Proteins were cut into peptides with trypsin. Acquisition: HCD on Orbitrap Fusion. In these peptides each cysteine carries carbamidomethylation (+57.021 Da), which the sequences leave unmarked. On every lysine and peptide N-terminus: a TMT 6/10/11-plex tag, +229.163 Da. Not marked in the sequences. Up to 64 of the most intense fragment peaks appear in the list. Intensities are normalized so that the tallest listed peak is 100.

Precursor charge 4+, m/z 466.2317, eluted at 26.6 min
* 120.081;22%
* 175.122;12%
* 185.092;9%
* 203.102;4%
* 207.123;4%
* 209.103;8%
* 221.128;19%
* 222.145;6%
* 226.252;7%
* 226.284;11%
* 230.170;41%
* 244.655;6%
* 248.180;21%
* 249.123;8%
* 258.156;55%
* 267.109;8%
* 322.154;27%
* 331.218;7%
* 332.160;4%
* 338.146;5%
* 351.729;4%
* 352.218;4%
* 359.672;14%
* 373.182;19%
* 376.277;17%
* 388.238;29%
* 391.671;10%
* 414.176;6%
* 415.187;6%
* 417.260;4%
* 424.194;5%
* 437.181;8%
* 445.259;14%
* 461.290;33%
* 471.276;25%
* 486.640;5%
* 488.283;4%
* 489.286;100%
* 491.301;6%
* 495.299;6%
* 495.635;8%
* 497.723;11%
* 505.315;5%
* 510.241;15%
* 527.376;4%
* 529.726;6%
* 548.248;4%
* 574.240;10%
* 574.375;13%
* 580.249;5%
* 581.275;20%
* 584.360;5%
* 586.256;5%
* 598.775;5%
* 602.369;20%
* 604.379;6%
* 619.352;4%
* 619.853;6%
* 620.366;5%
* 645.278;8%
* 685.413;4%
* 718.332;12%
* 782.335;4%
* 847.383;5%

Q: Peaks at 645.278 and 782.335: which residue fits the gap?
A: With a residue mass of 137.059, histidine (H) matches the gap of 137.057.

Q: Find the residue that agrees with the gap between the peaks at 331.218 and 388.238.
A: For a gap of 57.020, the match is glycine (G), with residue mass 57.021.

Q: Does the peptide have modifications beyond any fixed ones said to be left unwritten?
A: Yes - deamidation on N12 and oxidation on M13.

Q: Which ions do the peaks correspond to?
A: y1+ +R (175.122), y2+ +M(ox) (322.154), y3+ +N(deam) (437.181), y4+ +H (574.240), y5+ +A (645.278), y6+ +H (782.335), y6++ (391.671), y8++ +FE (529.726), y9++ +T (580.249), b1+ +T (331.218), b2+ +G (388.238), b3+ +T (489.286), b4+ +I (602.369), y2-CH4SO+ (258.156), y3-CH4SO+ (373.182), y4-CH4SO+ (510.241), y5-CH4SO+ (581.275), y6-CH4SO+ (718.332), y6-CH4SO++ (359.672), y7-CH4SO+ (847.383), y9-CH4SO++ (548.248), b3-H2O+ (471.276), b4-H2O+ (584.360), b5-H2O+ (685.413), a3+ (461.290), a4+ (574.375), internal TT-H2O (185.092), internal TT (203.102), internal HA (209.103), internal TF-CO (221.128), internal TF (249.123), internal EH (267.109), internal EHA (338.146), internal FEH (414.176), imm. F (120.081), cleaved tag (230.170)

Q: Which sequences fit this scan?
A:
1. TGTITTFEHAHN(deam)M(ox)R	very strong, 99%

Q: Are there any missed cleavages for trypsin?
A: Missed sites: 0.